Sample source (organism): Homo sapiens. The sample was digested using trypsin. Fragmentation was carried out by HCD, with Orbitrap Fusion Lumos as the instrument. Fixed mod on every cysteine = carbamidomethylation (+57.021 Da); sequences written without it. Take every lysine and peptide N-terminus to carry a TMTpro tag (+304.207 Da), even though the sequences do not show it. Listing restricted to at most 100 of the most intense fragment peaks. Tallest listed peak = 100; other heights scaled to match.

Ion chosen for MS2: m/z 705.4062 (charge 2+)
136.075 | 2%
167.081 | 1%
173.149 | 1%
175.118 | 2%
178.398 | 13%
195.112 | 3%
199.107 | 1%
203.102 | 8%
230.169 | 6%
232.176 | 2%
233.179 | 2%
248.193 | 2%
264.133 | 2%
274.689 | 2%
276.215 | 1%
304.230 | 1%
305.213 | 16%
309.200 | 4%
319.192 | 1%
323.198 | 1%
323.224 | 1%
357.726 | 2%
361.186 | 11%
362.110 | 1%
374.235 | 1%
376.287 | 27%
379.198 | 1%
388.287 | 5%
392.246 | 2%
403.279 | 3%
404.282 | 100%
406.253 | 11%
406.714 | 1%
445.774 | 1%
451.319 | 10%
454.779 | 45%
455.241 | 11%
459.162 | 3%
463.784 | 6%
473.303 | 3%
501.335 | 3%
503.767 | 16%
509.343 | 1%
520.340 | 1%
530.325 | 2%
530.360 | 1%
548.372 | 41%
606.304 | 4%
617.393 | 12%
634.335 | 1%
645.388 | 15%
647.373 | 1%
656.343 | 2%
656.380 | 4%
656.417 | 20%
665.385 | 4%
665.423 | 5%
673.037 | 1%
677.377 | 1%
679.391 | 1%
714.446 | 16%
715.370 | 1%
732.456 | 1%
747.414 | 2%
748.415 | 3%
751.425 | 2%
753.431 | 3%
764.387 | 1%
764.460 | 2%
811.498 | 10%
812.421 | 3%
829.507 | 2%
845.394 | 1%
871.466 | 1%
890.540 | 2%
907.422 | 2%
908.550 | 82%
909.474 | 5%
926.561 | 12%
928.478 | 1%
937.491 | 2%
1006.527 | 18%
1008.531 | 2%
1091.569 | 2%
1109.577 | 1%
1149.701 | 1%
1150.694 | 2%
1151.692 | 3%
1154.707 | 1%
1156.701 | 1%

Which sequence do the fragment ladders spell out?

The neutral mass calculated from the precursor m/z 705.4062 and charge 2+ is 1408.798 Da.

Starting from water plus a proton (19.018), the y series reads from the C-terminus:
y1 451.319: +432.301 = K(+304.21)
y2 548.372: +97.053 = P
y3 715.370: +166.998 = S(+79.97)
y4 812.421: +97.051 = P
y5 909.474: +97.053 = P
y6 1006.527: +97.053 = P
MH+ minus the last y ion: 403.28 = V with the terminal +304.21

b ladder, starting at 1.007 for a proton, read from the N-terminus:
b1 404.282: +403.275 = V with the terminal +304.21
b2 501.335: +97.053 = P

Matched peptide: VPPPS(+79.97)PK. Calculated mass: 1408.798 Da.

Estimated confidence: 99%
Ions assigned: 404.282 b1 | 908.550 y6-H3PO4 | 454.779 y6-H3PO4(2+) | 548.372 y2 | 376.287 a1 | 656.417 precursor-H3PO4(2+) | 1006.527 y6 | 503.767 y6(2+) | 305.213 whole tag | 714.446 y4-H3PO4 | 617.393 y3-H3PO4 | 455.241 y5(2+) | 406.253 y5-H3PO4(2+) | 811.498 y5-H3PO4 | 451.319 y1 | 909.474 y5 | 501.335 b2 | 812.421 y4 | 459.162 internal-PPPS(+79.97) | 195.112 internal-PP | 764.460 b5-H3PO4 | 357.726 y4-H3PO4(2+) | 362.110 internal-PPS(+79.97) | 406.714 y4(2+) | 530.360 y2-H2O | 715.370 y3